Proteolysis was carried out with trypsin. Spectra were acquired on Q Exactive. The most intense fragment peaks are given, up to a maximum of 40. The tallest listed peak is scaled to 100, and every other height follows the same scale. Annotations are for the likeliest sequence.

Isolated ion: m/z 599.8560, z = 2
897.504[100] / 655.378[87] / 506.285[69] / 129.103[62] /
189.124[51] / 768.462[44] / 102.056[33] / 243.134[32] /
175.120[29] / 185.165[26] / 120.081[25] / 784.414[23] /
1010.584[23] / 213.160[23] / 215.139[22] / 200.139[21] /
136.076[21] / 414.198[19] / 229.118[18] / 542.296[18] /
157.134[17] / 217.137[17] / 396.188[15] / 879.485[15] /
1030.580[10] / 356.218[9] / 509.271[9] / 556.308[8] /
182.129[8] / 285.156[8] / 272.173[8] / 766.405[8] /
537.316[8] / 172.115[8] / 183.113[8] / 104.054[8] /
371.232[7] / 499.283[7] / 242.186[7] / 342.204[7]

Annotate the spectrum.
102.056: imm(E), 189.124: y2, 242.186: b2, 285.156: int AGGV, 342.204: int VIE, 356.218: int IEL, 371.232: b3, 499.283: b5, 556.308: b6, 655.378: b7, 768.462: b8, 879.485: b9-H2O, 897.504: b9, 1010.584: b10

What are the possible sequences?
IKEAGGVIELVA, probability 0.99

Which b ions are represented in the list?
b2, b3, b5, b6, b7, b8, b9 and b10.